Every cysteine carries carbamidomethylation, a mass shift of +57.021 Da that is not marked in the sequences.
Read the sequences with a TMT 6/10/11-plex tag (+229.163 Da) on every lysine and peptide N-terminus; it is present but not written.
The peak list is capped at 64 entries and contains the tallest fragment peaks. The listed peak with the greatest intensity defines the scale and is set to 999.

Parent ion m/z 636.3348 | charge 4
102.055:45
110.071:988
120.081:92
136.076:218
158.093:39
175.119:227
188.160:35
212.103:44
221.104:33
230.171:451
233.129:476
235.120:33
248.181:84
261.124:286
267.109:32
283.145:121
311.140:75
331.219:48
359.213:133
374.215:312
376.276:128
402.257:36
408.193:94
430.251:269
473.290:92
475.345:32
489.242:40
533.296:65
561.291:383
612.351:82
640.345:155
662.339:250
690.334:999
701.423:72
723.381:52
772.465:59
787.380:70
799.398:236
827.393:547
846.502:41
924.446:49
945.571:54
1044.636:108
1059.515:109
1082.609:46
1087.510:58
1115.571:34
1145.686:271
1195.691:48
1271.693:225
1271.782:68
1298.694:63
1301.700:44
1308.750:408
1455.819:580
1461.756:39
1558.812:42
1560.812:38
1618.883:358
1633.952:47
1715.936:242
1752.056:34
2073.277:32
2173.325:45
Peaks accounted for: 175.119: y1, 374.215: y3, 489.242: y4, 846.502: y5, 945.571: y6, 473.290: y6++, 1044.636: y7, 1145.686: y8, 1308.750: y9, 1455.819: y10, 1618.883: y11, 1715.936: y12, 359.213: b1, 430.251: b2, 561.291: b3, 690.334: b4, 827.393: b5, 924.446: b6, 1087.510: b7, 158.093: y1-NH3, 331.219: a1, 402.257: a2, 533.296: a3, 662.339: a4, 799.398: a5, 1059.515: a7, 233.129: internal PY-CO, 235.120: internal HP, 261.124: internal PY, 267.109: internal EH, 283.145: internal YF-CO, 311.140: internal YF, 408.193: internal PYF, 102.055: immonium E, 110.071: immonium H, 120.081: immonium F, 136.076: immonium Y, 230.171: intact tag
Peptide call: EAMEHPYFYTVVKDQAR (0.99)
Modified residues: only the fixed ones
Chemical formula: C110[13C]8H178N26[15N]2O32S
Intensity explained: 84%
Neutral mass: 2541.310 Da

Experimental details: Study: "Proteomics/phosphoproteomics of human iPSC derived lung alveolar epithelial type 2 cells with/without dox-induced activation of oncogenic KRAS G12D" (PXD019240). The sample was taken from Homo sapiens. The sample: strain: iPSC line with NKX2-1 GFP and SFTPC tdTomato reporters; material: iPSC-derived alveolar epithelial type 2 cells; genotype: doxycycline-inducible KRAS G12D in AAVS1; extract: whole proteome; tmt mix: doxycycline vs vehicle. Enzymatic digestion was performed using trypsin. Mass spectrometer: Q Exactive HF-X. Charge deconvolution was applied to those fragments whose charge was readable.